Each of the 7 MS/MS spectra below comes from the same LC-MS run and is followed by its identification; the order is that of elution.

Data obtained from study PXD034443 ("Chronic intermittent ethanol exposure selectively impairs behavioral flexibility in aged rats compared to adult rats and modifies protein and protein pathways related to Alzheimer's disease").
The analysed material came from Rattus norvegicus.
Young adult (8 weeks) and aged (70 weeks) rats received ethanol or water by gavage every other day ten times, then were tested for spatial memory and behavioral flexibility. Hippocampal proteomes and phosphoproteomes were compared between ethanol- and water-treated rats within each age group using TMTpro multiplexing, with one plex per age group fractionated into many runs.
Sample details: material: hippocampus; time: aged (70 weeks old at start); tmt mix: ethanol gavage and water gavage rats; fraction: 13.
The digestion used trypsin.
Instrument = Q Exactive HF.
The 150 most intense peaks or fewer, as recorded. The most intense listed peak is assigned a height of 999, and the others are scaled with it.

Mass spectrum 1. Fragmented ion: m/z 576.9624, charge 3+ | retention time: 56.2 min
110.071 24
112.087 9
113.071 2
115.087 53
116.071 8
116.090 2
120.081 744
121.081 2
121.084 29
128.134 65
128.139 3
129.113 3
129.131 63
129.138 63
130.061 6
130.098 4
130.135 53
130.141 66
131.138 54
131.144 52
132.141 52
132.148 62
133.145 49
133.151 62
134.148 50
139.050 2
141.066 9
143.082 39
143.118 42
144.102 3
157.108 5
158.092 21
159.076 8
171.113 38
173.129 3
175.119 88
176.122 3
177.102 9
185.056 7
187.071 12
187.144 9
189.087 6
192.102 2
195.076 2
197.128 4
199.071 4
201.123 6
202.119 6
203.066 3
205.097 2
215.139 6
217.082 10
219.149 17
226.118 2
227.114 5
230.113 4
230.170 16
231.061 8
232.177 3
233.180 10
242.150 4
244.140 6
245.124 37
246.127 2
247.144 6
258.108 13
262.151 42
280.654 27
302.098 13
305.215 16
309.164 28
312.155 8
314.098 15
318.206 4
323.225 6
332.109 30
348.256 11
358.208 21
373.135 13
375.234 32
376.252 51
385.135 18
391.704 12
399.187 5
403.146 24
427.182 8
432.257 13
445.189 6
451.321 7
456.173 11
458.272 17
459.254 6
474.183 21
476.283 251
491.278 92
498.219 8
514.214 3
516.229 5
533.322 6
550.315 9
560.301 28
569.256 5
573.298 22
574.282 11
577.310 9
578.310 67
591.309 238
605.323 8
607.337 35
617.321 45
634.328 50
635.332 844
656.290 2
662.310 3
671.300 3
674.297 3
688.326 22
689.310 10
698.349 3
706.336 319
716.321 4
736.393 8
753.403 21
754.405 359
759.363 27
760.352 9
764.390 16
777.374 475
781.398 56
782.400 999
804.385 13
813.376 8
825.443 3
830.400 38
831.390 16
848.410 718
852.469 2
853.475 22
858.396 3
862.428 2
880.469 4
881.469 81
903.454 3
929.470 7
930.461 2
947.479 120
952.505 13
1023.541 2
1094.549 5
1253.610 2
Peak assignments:
782.40	b_5
635.33	b_4
120.08	immonium F
848.41	y_8
777.37	y_7
754.41	a_5
706.34	y_6
476.28	y_4
591.31	y_5
947.48	y_9
491.28	b_2
175.12	y_1
881.47	b_6
130.14	reporter
128.13	reporter
129.14	reporter
129.13	reporter
133.15	reporter
132.15	reporter
131.14	reporter
130.14	reporter
115.09	internal AA-CO
132.14	reporter
131.14	reporter
376.25	b_1
134.15	reporter
133.15	reporter
617.32	b_4-H2O
262.15	y_2
143.12	internal VA-CO
143.08	internal AA
171.11	internal VA
830.40	y_8-H2O
245.12	y_2-NH3
607.34	a_4
375.23	y_3
332.11	internal DDT
121.08	immonium F iso1
560.30	b_3-H2O
759.36	y_7-H2O
403.15	internal ADDT
688.33	y_6-H2O
853.48	a_6
573.30	y_5-H2O
358.21	y_3-NH3
158.09	y_1-NH3
458.27	y_4-H2O
219.15	internal FV-CO
764.39	b_5-H2O
305.22	tag ion
831.39	y_8-NH3
314.10	internal DDT-H2O
302.10	internal ADD
258.11	internal AAD
952.51	b_7
373.14	internal AADD
187.07	internal AD
574.28	y_5-NH3
348.26	a_1
689.31	y_6-NH3
217.08	internal DT
760.35	y_7-NH3
550.32	a_3
187.14	internal TL-CO
112.09	immonium R-NH3
177.10	internal GF-CO
159.08	internal AD-CO
231.06	internal DD
185.06	internal DS-H2O
929.47	y_9-H2O
459.25	y_4-NH3
201.12	internal LS
215.14	internal TL
244.14	y_2-H2O
247.14	internal FV
189.09	internal DT-CO
445.19	internal DDTL
157.11	y_1-H2O
1094.55	y_10
242.15	internal VAA
199.07	internal DT-H2O
197.13	internal TL-H2O
176.12	y_1 iso1
128.14	reporter
129.11	immonium R
203.07	internal DS
173.13	internal LS-CO
205.10	internal GF
246.13	y_2-NH3 iso1
1023.54	b_8
930.46	y_9-NH3
116.09	internal AA-CO iso1
Candidate peptides:
  (tmtpro)-ADSGFVAADDTLSR (0.99)
PTMs: a TMTpro tag on the N-terminus; Theoretical neutral mass: 1727.8651 Da; Protein match: Syntaphilin (Snph, B5DF41); Precursor neutral mass: 1727.865 Da

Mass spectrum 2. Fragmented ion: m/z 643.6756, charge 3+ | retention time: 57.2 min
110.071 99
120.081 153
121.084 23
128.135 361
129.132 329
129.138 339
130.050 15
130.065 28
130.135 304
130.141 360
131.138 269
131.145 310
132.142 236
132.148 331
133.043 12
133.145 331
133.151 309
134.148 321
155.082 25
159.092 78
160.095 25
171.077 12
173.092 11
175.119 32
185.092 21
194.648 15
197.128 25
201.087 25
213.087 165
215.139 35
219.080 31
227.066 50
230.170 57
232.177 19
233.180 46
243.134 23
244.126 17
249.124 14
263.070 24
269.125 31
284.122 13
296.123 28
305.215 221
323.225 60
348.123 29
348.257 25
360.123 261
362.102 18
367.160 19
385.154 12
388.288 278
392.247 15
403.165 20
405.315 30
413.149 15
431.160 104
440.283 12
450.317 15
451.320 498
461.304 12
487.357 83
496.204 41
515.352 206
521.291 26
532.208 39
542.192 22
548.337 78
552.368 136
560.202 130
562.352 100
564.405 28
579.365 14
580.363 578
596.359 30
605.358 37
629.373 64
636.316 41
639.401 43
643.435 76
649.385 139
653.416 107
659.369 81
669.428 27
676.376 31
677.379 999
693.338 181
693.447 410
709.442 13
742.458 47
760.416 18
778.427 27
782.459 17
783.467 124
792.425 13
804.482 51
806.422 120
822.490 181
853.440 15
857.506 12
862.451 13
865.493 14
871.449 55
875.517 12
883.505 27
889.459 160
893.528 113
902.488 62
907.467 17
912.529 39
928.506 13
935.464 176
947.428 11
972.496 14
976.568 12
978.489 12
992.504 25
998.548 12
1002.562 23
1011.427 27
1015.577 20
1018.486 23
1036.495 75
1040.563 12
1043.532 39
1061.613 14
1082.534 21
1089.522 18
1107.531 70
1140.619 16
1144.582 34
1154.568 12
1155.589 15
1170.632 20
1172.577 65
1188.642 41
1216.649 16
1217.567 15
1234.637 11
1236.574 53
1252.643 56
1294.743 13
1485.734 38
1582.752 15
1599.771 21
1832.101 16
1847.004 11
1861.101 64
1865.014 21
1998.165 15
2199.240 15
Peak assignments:
677.38	b_3
580.36	y_2
451.32	y_1
693.45	y_3
128.14	reporter
130.14	reporter
129.14	reporter
133.15	reporter
132.15	reporter
129.13	reporter
134.15	reporter
131.15	reporter
133.15	reporter
130.14	reporter
131.14	reporter
360.12	internal PDM(ox)
132.14	reporter
305.22	tag ion
822.49	y_4
213.09	internal PD
889.46	b_5
649.39	a_3
560.20	internal PDM(ox)AE
893.53	y_5
431.16	internal PDM(ox)A
562.35	y_2-H2O
659.37	b_3-H2O
548.34	internal DK(tmtpro)
1036.50	b_6
1107.53	b_7
1172.58	b_8-CH4SO
1252.64	y_8
871.45	b_5-H2O
1236.57	b_8
804.48	y_4-H2O
227.07	b_2-H2O
1188.64	y_8-CH4SO
1043.53	b_7-CH4SO
215.14	internal EI-CO
219.08	internal M(ox)A
348.12	internal M(ox)AE
201.09	internal AE
263.07	internal DM(ox)
1018.49	b_6-H2O
243.13	internal EI
185.09	internal PD-CO
1089.52	b_7-H2O
760.42	internal DK(tmtpro)PD
1155.59	y_7
972.50	b_6-CH4SO
792.43	internal K(tmtpro)PDM(ox)
1040.56	y_6
875.52	y_5-H2O
976.57	y_6-CH4SO
173.09	internal AE-CO
1234.64	y_8-H2O
Candidate peptides:
  (ac)-SDK(tmtpro)PDM(ox)AEIEK(tmtpro) (0.99)
PTMs: acetylation on the N-terminus, a TMTpro tag on K3, oxidation on M6 and a TMTpro tag on K11; Theoretical neutral mass: 1928.0058 Da; Protein match: Thymosin beta-4 (Tmsb4x, P62329); Precursor neutral mass: 1928.005 Da

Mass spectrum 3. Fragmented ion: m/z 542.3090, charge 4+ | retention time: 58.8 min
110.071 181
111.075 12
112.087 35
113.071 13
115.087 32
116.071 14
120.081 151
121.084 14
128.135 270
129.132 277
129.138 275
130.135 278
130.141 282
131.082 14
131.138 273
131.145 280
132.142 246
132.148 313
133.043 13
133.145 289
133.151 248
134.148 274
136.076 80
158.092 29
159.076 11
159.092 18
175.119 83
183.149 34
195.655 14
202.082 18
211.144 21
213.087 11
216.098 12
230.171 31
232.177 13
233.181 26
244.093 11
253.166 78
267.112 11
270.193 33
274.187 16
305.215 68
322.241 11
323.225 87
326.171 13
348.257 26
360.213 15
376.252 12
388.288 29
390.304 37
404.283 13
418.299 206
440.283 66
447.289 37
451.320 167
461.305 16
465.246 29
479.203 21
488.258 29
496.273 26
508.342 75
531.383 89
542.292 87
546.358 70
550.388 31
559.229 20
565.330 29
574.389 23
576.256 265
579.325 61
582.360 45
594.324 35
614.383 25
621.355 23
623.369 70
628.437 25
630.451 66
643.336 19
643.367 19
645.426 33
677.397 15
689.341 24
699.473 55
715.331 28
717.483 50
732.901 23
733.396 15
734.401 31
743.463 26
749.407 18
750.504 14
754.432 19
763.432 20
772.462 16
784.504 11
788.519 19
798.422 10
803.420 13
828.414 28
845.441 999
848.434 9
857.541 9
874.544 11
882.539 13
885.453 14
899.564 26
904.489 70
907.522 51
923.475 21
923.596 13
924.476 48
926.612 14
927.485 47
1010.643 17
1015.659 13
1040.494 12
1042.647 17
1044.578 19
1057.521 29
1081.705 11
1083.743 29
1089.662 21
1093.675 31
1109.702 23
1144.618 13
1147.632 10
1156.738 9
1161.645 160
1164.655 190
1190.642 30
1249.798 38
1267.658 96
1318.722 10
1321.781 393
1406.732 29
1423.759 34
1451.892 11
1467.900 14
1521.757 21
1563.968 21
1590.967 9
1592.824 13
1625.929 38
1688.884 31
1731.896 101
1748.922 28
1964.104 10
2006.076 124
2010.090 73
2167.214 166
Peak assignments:
845.44	y_7
1321.78	b_9
132.15	reporter
133.15	reporter
130.14	reporter
131.15	reporter
130.14	reporter
129.13	reporter
129.14	reporter
134.15	reporter
131.14	reporter
128.14	reporter
576.26	y_5
133.15	reporter
132.14	reporter
418.30	b_1
1731.90	y_15-NH3
1267.66	y_11
175.12	y_1
305.22	tag ion
579.33	internal PLDRP
390.30	a_1
112.09	immonium R-NH3
183.15	internal PL-CO
1423.76	y_12
270.19	internal LR
158.09	y_1-NH3
1057.52	y_9
1406.73	y_12-NH3
715.33	y_6-NH3
828.41	y_7-NH3
1748.92	y_15
899.56	b_5
743.46	b_4
628.44	b_3
1109.70	b_7
211.14	internal PL
479.20	y_4
1521.76	y_13-NH3
559.23	y_5-NH3
882.54	b_5-NH3
133.04	immonium C(cam)
326.17	internal PLD
1040.49	y_9-NH3
1081.71	a_7
213.09	internal PD
1590.97	b_11
Candidate peptides:
  (tmtpro)-LPLDRPLPDLRPSGC(cam)R (0.99)
PTMs: a TMTpro tag on the N-terminus and carbamidomethylation on C15; Theoretical neutral mass: 2165.2064 Da; Protein match: Polypeptide N-acetylgalactosaminyltransferase (Galnt18, A0A8J8XFR5); Precursor neutral mass: 2165.207 Da

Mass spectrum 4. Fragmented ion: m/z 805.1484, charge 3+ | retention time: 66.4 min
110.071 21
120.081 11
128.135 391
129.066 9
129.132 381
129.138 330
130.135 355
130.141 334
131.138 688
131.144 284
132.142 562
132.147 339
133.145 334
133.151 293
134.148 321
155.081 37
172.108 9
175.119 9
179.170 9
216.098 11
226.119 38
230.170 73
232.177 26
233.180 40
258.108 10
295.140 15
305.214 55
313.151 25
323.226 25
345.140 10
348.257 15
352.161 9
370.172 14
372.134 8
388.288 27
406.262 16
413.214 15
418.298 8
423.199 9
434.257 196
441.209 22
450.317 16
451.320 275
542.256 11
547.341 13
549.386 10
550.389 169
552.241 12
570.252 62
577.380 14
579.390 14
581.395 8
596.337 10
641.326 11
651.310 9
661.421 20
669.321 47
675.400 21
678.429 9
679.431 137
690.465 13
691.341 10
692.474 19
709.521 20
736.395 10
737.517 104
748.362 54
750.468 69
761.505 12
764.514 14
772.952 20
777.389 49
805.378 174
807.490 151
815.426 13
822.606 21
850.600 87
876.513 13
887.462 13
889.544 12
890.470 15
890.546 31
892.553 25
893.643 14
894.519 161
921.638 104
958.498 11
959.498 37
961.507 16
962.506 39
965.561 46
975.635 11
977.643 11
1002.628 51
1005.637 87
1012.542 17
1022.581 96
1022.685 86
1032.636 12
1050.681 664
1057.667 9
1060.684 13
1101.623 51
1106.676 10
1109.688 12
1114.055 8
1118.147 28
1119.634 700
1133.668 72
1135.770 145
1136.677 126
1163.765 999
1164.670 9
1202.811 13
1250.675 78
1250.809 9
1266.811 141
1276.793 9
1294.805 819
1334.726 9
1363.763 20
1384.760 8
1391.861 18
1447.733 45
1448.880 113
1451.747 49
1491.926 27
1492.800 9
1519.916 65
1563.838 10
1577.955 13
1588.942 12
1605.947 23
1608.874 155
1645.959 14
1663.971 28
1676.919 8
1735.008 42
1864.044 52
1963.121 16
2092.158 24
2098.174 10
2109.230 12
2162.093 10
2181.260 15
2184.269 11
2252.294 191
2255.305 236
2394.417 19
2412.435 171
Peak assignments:
1163.77	b_5
1294.81	b_6
1119.63	y_9
131.14	reporter
1050.68	b_4
132.14	reporter
128.14	reporter
129.13	reporter
130.14	reporter
132.15	reporter
133.15	reporter
130.14	reporter
129.14	reporter
134.15	reporter
133.15	reporter
131.14	reporter
451.32	y_1
550.39	y_2
894.52	y_6
807.49	y_5
1135.77	a_5
1266.81	a_6
679.43	y_3
1448.88	b_8
737.52	b_1
921.64	b_3
1022.58	y_8
850.60	b_2
1022.69	a_4
1250.68	y_10
750.47	y_4
1519.92	b_9
305.21	tag ion
1864.04	b_13
1101.62	y_9-H2O
965.56	y_7
1735.01	b_12
226.12	internal PGA
155.08	internal PG
1663.97	b_11
1491.93	a_9
313.15	internal PGAS
441.21	internal PGASGA
822.61	a_2
709.52	a_1
661.42	y_3-H2O
1363.76	y_11
1391.86	b_7
1963.12	b_14
1645.96	b_11-H2O
893.64	a_3
370.17	internal PGASG
876.51	y_6-H2O
1588.94	b_10-H2O
216.10	internal GAS
1563.84	y_13
345.14	internal SGAE
258.11	internal GAE
1492.80	y_12
1276.79	b_6-H2O
129.07	internal GA
1676.92	y_14
Candidate peptides:
  (tmtpro)-K(tmtpro)IAELMPGASGAEVK(tmtpro) (0.99)
PTMs: a TMTpro tag on the N-terminus, a TMTpro tag on K1 and a TMTpro tag on K15; Theoretical neutral mass: 2412.4232 Da; Protein match: 26S proteasome regulatory subunit 8 (Psmc5, P62198); Precursor neutral mass: 2412.423 Da

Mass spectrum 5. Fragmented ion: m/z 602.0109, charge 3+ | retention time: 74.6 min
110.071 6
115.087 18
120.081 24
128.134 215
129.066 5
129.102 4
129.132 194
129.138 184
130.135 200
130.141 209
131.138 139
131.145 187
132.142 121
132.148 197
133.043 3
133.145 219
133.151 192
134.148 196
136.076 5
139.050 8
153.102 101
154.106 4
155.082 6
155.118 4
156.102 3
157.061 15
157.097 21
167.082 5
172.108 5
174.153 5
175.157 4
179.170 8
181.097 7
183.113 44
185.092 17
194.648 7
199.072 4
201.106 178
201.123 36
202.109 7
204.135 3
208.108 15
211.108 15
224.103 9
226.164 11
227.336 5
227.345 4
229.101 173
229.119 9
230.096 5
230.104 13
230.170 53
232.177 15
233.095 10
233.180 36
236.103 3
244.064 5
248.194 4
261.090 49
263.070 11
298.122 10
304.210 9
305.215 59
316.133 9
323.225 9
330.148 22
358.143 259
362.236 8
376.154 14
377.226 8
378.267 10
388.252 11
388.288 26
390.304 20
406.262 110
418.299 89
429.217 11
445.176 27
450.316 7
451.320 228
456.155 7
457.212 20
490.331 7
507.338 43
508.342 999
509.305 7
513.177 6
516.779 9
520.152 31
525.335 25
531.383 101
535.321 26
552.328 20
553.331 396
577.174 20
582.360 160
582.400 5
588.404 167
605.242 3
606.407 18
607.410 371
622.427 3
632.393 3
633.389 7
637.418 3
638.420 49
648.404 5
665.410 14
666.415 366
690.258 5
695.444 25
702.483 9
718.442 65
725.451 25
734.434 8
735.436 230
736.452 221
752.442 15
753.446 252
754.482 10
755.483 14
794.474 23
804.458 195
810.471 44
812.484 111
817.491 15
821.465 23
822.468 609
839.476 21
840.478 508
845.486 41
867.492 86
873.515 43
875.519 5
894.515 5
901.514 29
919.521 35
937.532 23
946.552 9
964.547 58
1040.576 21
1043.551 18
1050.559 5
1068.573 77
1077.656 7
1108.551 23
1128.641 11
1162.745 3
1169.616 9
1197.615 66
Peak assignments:
508.34	y_2
822.47	b_5-H2O
840.48	b_5
553.33	b_2
607.41	y_3
666.42	b_3
358.14	internal PME
753.45	b_4
735.44	b_4-H2O
451.32	y_1
736.45	y_4
133.15	reporter
128.13	reporter
130.14	reporter
130.14	reporter
132.15	reporter
134.15	reporter
129.13	reporter
133.15	reporter
131.15	reporter
129.14	reporter
201.11	internal PM-CO
229.10	internal PM
131.14	reporter
132.14	reporter
812.48	a_5
406.26	b_1
867.49	y_5
1068.57	b_7
1197.62	b_8
718.44	y_4-H2O
305.22	tag ion
964.55	y_6
638.42	a_3
261.09	internal ME
183.11	internal LS-H2O
201.12	internal LS
919.52	b_6-H2O
445.18	internal SPME
535.32	b_2-H2O
525.34	a_2
725.45	a_4
120.08	immonium F
937.53	b_6
1040.58	a_7
157.10	internal VG
457.21	internal PMEV
185.09	internal SP
211.11	internal EV-H2O
230.10	internal PM iso1
226.16	y_1 2+
378.27	a_1
233.10	internal ME-CO
298.12	internal SPM-H2O
229.12	internal EV
1169.62	a_8
316.13	internal SPM
304.21	y_3 2+
490.33	y_2-H2O
202.11	internal PM-CO iso1
1050.56	b_7-H2O
167.08	internal SP-H2O
648.40	b_3-H2O
129.10	internal VG-CO
Candidate peptides:
  (tmtpro)-TFLSSPMEVGK(tmtpro) (0.99)
PTMs: a TMTpro tag on the N-terminus and a TMTpro tag on K11; Theoretical neutral mass: 1803.0098 Da; Protein match: Rap guanine nucleotide exchange factor 2 (Rapgef2, F1M386); Precursor neutral mass: 1803.011 Da

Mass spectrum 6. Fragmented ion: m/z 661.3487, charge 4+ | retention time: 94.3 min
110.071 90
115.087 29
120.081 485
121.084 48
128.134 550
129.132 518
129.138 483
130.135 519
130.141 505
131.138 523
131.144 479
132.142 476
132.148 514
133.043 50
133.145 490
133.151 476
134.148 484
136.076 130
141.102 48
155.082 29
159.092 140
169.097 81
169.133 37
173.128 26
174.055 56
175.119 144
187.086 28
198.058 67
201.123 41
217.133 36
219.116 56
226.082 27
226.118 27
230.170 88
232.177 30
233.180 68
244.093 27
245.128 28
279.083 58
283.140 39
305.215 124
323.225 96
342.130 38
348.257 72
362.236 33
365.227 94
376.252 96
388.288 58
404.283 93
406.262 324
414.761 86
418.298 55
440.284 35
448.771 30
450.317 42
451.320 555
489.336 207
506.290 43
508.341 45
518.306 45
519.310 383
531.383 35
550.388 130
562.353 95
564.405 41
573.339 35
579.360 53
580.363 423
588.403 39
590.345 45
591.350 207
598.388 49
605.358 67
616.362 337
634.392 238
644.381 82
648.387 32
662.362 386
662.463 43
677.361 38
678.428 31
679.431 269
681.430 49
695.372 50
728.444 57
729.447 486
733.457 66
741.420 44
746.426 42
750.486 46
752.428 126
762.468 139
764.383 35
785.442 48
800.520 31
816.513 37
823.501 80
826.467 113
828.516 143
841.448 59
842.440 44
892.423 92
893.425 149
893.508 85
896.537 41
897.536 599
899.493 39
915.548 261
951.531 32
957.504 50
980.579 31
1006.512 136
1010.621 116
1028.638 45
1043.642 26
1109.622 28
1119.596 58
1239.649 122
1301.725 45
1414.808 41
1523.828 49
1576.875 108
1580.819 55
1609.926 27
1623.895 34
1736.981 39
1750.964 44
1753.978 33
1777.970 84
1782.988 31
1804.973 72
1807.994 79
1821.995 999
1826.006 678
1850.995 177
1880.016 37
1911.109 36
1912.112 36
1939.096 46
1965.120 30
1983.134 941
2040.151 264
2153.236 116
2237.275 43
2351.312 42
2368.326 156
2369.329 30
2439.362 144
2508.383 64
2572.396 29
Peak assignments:
128.13	reporter
131.14	reporter
130.14	reporter
129.13	reporter
132.15	reporter
130.14	reporter
133.15	reporter
120.08	immonium F
134.15	reporter
129.14	reporter
131.14	reporter
133.15	reporter
132.14	reporter
175.12	y_1
136.08	immonium Y
752.43	b_4
305.22	tag ion
1239.65	y_11
110.07	immonium H
605.36	b_3
1580.82	y_14
121.08	immonium F iso1
785.44	y_7
506.29	b_2
899.49	b_5
648.39	y_6
Candidate peptides:
  (tmtpro)-NSVFFYPPFPDEIHGVFAVR (0.90)
PTMs: a TMTpro tag on the N-terminus; Theoretical neutral mass: 2641.3654 Da; Protein match: Arylsulfatase A (Arsa, F7FF93); Precursor neutral mass: 2641.366 Da

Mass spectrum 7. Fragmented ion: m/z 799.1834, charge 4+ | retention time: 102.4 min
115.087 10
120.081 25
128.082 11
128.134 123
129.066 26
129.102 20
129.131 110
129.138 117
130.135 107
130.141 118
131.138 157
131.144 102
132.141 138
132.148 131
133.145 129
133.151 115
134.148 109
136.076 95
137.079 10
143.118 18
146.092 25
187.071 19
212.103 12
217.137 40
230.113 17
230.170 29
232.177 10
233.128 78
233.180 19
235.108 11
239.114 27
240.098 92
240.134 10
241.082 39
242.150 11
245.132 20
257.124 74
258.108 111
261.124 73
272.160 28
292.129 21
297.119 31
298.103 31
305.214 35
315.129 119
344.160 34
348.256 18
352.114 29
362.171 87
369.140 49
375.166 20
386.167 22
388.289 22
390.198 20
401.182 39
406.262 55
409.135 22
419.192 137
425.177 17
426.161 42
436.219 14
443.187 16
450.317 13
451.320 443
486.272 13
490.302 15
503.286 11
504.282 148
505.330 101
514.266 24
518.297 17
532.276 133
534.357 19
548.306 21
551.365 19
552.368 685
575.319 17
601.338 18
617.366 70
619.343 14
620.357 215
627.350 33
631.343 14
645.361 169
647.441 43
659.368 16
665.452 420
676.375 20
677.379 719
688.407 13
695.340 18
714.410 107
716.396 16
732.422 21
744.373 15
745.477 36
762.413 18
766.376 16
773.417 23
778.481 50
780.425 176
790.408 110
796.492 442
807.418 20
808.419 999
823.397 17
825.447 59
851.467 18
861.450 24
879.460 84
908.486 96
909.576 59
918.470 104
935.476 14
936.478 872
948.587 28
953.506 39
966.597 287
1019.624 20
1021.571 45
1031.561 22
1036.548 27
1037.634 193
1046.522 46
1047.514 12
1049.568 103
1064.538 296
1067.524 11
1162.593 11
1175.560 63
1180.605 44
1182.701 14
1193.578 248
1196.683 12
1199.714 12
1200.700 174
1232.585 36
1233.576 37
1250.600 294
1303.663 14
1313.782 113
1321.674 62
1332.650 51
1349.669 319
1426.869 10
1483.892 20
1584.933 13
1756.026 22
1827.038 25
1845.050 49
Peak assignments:
808.42	b_5
936.48	b_6
677.38	b_4
552.37	y_2
451.32	y_1
796.49	y_4
665.45	y_3
1349.67	b_10
1064.54	b_7
1250.60	b_9
966.60	y_6
1193.58	b_8
620.36	b_3
1037.63	y_7
780.43	a_5
1200.70	y_8
645.36	internal PYTGIL
131.14	reporter
132.14	reporter
419.19	internal PYTG
532.28	internal PYTGI
132.15	reporter
133.15	reporter
128.13	reporter
315.13	internal QEG
130.14	reporter
129.14	reporter
133.15	reporter
1313.78	y_9
258.11	internal QE
790.41	b_5-H2O
129.13	reporter
134.15	reporter
130.14	reporter
918.47	b_6-H2O
131.14	reporter
505.33	b_2
908.49	a_6
136.08	immonium Y
240.10	internal QE-H2O
362.17	internal PYT
233.13	internal PY-CO
257.12	internal QQ
261.12	internal PY
1175.56	b_8-H2O
1321.67	a_10
909.58	y_5
406.26	b_1
1332.65	b_10-NH3
778.48	y_4-H2O
1845.05	y_14
1046.52	b_7-H2O
647.44	y_3-H2O
217.14	internal IM-CO
1233.58	b_9-NH3
1232.59	b_9-H2O
305.21	tag ion
344.16	internal PYT-H2O
297.12	internal QEG-H2O
272.16	internal TGI
948.59	y_6-H2O
1036.55	a_7
129.07	internal AG
1827.04	y_14-H2O
386.17	internal QQE
292.13	internal YAG
1019.62	y_7-H2O
245.13	internal IM
1483.89	y_11
534.36	y_2-H2O
187.07	internal EG
230.11	internal QE-CO
659.37	b_4-H2O
443.19	internal QQEG
1584.93	y_12
235.11	internal YA
242.15	internal AGI
1426.87	y_10
137.08	immonium Y iso1
Candidate peptides:
  (tmtpro)-TVDGMQQEGVPYTGILYAGIMLTK(tmtpro) (0.99)
PTMs: a TMTpro tag on the N-terminus and a TMTpro tag on K24; Theoretical neutral mass: 3192.7060 Da; Protein match: Trifunctional purine biosynthetic protein adenosine-3 (Gart, A6JLG8); Precursor neutral mass: 3192.704 Da